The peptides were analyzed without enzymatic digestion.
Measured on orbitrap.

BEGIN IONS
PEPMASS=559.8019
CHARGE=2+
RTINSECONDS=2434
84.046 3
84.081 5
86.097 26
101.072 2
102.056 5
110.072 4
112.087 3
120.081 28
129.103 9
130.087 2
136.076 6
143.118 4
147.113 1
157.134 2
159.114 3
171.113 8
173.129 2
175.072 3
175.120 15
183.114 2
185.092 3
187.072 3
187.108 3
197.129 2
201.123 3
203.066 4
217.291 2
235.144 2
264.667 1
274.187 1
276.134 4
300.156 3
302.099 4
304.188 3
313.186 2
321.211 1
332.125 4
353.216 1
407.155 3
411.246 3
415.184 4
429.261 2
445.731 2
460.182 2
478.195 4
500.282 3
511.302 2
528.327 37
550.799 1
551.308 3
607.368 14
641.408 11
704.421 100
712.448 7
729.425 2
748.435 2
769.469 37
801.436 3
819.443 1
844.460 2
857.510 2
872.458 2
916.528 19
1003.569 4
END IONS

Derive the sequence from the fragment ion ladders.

Converting the precursor at m/z 559.8019 (2+) to neutral mass gives 1117.589 Da.

y series, C-terminal residue first, counted from water plus a proton (19.018):
y1 175.120: +156.102 = R
y2 274.187: +99.067 = V
y3 411.246: +137.059 = H
y5 607.368: +196.122 = perhaps P + V (order unknown)
y6 704.421: +97.053 = P
y7 819.443: +115.022 = D
MH+ minus the last y ion: 299.15 = perhaps L/I + W (order unknown)

Start at 1.007 (a proton) and follow the b series from the N-terminus:
b2 171.113: +170.106 = perhaps A + V, or G + L/I (order unknown)
b3 300.156: +129.043 = E
b4 415.184: +115.028 = D

From these steps alone: (170.106 Da)EDP(196.122 Da)HVR.

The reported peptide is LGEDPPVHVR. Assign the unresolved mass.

LG accounts for the 170.106 gap (calc. 170.106).
PV accounts for the 196.122 gap (calc. 196.121).
Its calculated mass is 1117.588 Da, and the precursor gives 1117.589.

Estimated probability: 0.99
Marked peaks: 704.42 (y(6)), 86.10 (immonium L/I), 175.12 (y(1)), 607.37 (y(5)), 171.11 (b(2)), 102.06 (immonium E), 302.10 (int. GED), 110.07 (immonium H), 415.18 (b(4)), 143.12 (a(2)), 411.25 (y(3)), 112.09 (immonium R-NH3), 84.05 (immonium E-H2O), 187.07 (int. GE), 300.16 (b(3)), 801.44 (y(7)-H2O), 304.19 (y(5)++), 197.13 (int. PV), 819.44 (y(7)), 550.80 (prec-H2O++), 274.19 (y(2))